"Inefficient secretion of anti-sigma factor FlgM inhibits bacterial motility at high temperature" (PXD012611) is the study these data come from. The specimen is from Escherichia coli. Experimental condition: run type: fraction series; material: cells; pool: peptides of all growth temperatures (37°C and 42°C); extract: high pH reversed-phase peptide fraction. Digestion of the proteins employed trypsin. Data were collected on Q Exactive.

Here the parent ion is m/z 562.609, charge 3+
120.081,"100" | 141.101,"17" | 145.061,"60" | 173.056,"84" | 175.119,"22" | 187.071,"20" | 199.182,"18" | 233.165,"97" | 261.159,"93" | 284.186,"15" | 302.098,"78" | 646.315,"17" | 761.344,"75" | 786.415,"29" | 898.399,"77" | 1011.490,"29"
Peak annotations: 175.119 [y1], 646.315 [y5], 761.344 [y6], 898.399 [y7], 1011.490 [y8], 173.056 [b2], 302.098 [b3], 145.061 [a2], 187.071 [int GE], 233.165 [int IF-CO], 261.159 [int IF], 120.081 [F immonium]
Call: DGEIFLLHDDNLER
Confidence: 99%
Molecular formula: C73H112N20O26 | Monoisotopic mass: 1684.8057 Da | Explained intensity: 90% | Source protein: Glycerophosphodiester phosphodiesterase, cytoplasmic (ugpQ, P10908) | Precursor neutral mass: 1684.805 Da | Residues the ladder does not order: D1-G2, I4-L6, D10-E13